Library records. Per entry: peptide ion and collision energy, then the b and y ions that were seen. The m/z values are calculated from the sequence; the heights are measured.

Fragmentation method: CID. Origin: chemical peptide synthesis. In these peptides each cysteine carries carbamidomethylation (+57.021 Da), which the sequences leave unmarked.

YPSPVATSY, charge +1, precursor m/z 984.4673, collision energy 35
[348.155,4] [b3]
[370.161,2] [y3]
[441.198,5] [y4]
[445.208,3] [b4]
[540.266,1] [y5]
[544.277,33] [b5]
[615.314,49] [b6]
[637.319,100] [y6]
[716.361,25] [b7]
[724.351,24] [y7]
[803.393,25] [b8]
[821.404,29] [y8]

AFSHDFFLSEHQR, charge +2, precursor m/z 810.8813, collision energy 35
[303.178,9] [y2]
[306.145,1] [b3]
[353.153,1] [b6++]
[385.201,1] [y6++]
[426.687,1] [b7++]
[440.236,30] [y3]
[443.204,8] [b4]
[483.229,4] [b8++]
[526.745,1] [b9++]
[532.270,1] [y8++]
[558.231,44] [b5]
[569.279,26] [y4]
[589.783,3] [y9++]
[591.267,1] [b10++]
[656.311,84] [y5]
[658.313,62] [y10++]
[701.829,100] [y11++]
[705.299,31] [b6]
[723.826,2] [b12++]
[769.395,67] [y6]
[775.363,13] [y12++]
[852.367,35] [b7]
[916.464,75] [y7]
[965.452,74] [b8]
[1052.484,18] [b9]
[1063.532,97] [y8]
[1178.559,66] [y9]
[1181.526,14] [b10]
[1315.618,9] [y10]
[1318.585,12] [b11]
[1402.650,6] [y11]
[1446.644,11] [b12]

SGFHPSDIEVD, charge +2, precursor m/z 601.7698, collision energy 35
[233.113,13] [y2]
[292.129,1] [b3]
[362.156,2] [y3]
[421.196,1] [b8++]
[429.188,3] [b4]
[456.209,1] [y8++]
[475.240,1] [y4]
[485.717,21] [b9++]
[526.241,11] [b5]
[535.251,100] [b10++]
[558.254,1] [y10++]
[590.267,1] [y5]
[613.273,1] [b6]
[728.300,2] [b7]
[774.352,3] [y7]
[841.384,9] [b8]
[911.411,1] [y8]
[970.427,56] [b9]
[1069.495,2] [b10]

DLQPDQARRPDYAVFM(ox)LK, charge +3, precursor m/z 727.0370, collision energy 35
[229.118,3] [b2]
[260.197,2] [y2]
[327.188,1] [y5++]
[357.177,5] [b3]
[362.707,4] [y6++]
[407.232,1] [y3]
[444.238,1] [y7++]
[454.230,1] [b4]
[462.730,1] [b8++]
[501.752,1] [y8++]
[540.781,6] [b9++]
[550.278,1] [y9++]
[554.301,4] [y4]
[569.257,2] [b5]
[589.307,21] [b10++]
[628.329,4] [y10++]
[646.821,100] [b11++]
[653.369,3] [y5]
[697.315,4] [b6]
[741.898,2] [y12++]
[763.871,2] [b13++]
[768.352,1] [b7]
[805.927,42] [y13++]
[813.405,19] [b14++]
[863.441,1] [y14++]
[886.939,19] [b15++]
[887.470,50] [y7]
[911.967,22] [y15++]
[924.453,2] [b8]
[960.457,40] [b16++]
[975.996,2] [y16++]
[1002.496,1] [y8]
[1016.999,30] [b17++]
[1032.538,1] [y17++]
[1080.554,1] [b9]
[1099.549,4] [y9]
[1177.607,1] [b10]
[1292.634,1] [b11]
[1610.847,1] [y13]

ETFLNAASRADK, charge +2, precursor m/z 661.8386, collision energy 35
[231.098,7] [b2]
[262.140,6] [y2]
[324.177,1] [y6++]
[333.177,12] [y3]
[378.166,10] [b3]
[416.717,9] [y8++]
[473.259,24] [y9++]
[489.278,17] [y4]
[491.250,9] [b4]
[531.272,10] [b10++]
[546.793,56] [y10++]
[576.310,36] [y5]
[588.786,27] [b11++]
[597.317,95] [y11++]
[605.293,21] [b5]
[647.347,59] [y6]
[676.330,5] [b6]
[718.384,51] [y7]
[747.367,8] [b7]
[832.427,100] [y8]
[834.399,5] [b8]
[945.511,31] [y9]
[990.500,13] [b9]
[1061.537,15] [b10]
[1092.580,9] [y10]
[1176.564,49] [b11]
[1193.627,6] [y11]

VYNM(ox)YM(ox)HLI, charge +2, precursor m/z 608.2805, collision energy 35
[245.186,3] [y2]
[263.139,20] [b2]
[265.144,1] [y4++]
[377.182,8] [b3]
[382.245,19] [y3]
[420.193,2] [y6++]
[477.215,69] [y7++]
[486.191,15] [b7++]
[524.217,12] [b4]
[529.280,91] [y4]
[542.733,70] [b8++]
[558.746,52] [y8++]
[687.281,5] [b5]
[692.344,22] [y5]
[834.316,12] [b6]
[839.379,17] [y6]
[953.422,100] [y7]
[971.375,7] [b7]
[1084.459,4] [b8]
[1116.485,4] [y8]

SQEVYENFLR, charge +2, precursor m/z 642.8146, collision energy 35
[216.098,22] [b2]
[288.203,7] [y2]
[345.140,26] [b3]
[435.271,9] [y3]
[444.209,28] [b4]
[470.748,1] [y7++]
[535.269,2] [y8++]
[549.314,19] [y4]
[599.299,2] [y9++]
[607.272,13] [b5]
[678.357,30] [y5]
[736.315,7] [b6]
[841.420,100] [y6]
[850.358,3] [b7]
[940.489,40] [y7]
[997.426,4] [b8]
[1069.531,64] [y8]
[1110.510,7] [b9]

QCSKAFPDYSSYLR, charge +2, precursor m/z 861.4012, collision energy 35
[288.203,1] [y2]
[289.096,3] [b2]
[376.129,3] [b3]
[410.195,1] [b7++]
[451.266,2] [y3]
[452.214,1] [y7++]
[467.708,1] [b8++]
[500.740,1] [y8++]
[504.223,3] [b4]
[538.298,3] [y4]
[549.240,1] [b9++]
[574.275,1] [y9++]
[575.261,3] [b5]
[625.330,8] [y5]
[636.272,1] [b11++]
[717.803,5] [b12++]
[722.329,23] [b6]
[774.345,1] [b13++]
[788.394,48] [y6]
[797.372,14] [y13++]
[819.382,6] [b7]
[903.421,3] [y7]
[934.409,17] [b8]
[1000.473,100] [y8]
[1097.472,2] [b9]
[1147.542,45] [y9]
[1184.504,2] [b10]
[1218.579,33] [y10]
[1271.536,1] [b11]
[1346.674,4] [y11]
[1433.706,7] [y12]
[1434.599,5] [b12]
[1547.683,4] [b13]
[1593.737,1] [y13]

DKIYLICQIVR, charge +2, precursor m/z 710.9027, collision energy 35
[244.129,8] [b2]
[274.187,5] [y2]
[317.184,1] [b5++]
[357.213,22] [b3]
[387.271,4] [y3]
[394.726,1] [y6++]
[451.268,1] [y7++]
[515.330,10] [y4]
[520.277,19] [b4]
[532.800,1] [y8++]
[574.313,1] [b9++]
[589.342,2] [y9++]
[623.847,1] [b10++]
[633.361,25] [b5]
[653.389,26] [y10++]
[675.361,52] [y5]
[746.445,22] [b6]
[788.445,57] [y6]
[901.529,47] [y7]
[906.475,6] [b7]
[1034.534,3] [b8]
[1064.592,100] [y8]
[1147.618,7] [b9]
[1177.676,37] [y9]
[1246.686,11] [b10]

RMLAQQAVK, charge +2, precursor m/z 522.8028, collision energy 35
[147.113,1] [y1]
[223.142,1] [y4++]
[236.639,1] [b4++]
[246.181,18] [y2]
[287.171,1] [y5++]
[288.149,2] [b2]
[300.668,22] [b5++]
[317.218,13] [y3]
[322.690,1] [y6++]
[364.697,41] [b6++]
[379.232,1] [y7++]
[400.216,66] [b7++]
[401.233,11] [b3]
[445.277,8] [y4]
[449.750,6] [b8++]
[472.270,28] [b4]
[573.336,3] [y5]
[600.329,29] [b5]
[644.373,6] [y6]
[728.387,41] [b6]
[757.457,4] [y7]
[799.424,100] [b7]
[888.497,11] [y8]
[898.493,100] [b8]

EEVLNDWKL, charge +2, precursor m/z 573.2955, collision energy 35
[259.092,10] [b2]
[260.197,29] [y2]
[358.161,9] [b3]
[394.719,6] [y6++]
[444.253,21] [y7++]
[446.276,42] [y3]
[471.245,7] [b4]
[507.748,20] [b8++]
[561.303,55] [y4]
[585.288,2] [b5]
[675.346,100] [y5]
[700.315,15] [b6]
[788.430,56] [y6]
[886.394,18] [b7]
[887.499,32] [y7]
[1014.489,8] [b8]
[1016.541,1] [y8]

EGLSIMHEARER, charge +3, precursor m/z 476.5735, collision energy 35
[175.119,3] [y1]
[187.071,3] [b2]
[230.635,1] [y3++]
[266.154,47] [y4++]
[300.155,3] [b3]
[304.162,1] [y2]
[330.675,8] [y5++]
[384.689,3] [b7++]
[387.187,3] [b4]
[399.204,20] [y6++]
[449.210,4] [b8++]
[460.263,5] [y3]
[464.725,100] [y7++]
[500.271,3] [b5]
[521.267,19] [y8++]
[531.300,1] [y4]
[562.779,1] [b10++]
[564.783,46] [y9++]
[621.325,12] [y10++]
[627.301,8] [b11++]
[631.312,2] [b6]
[660.342,1] [y5]
[768.371,1] [b7]
[797.401,1] [y6]
[897.413,3] [b8]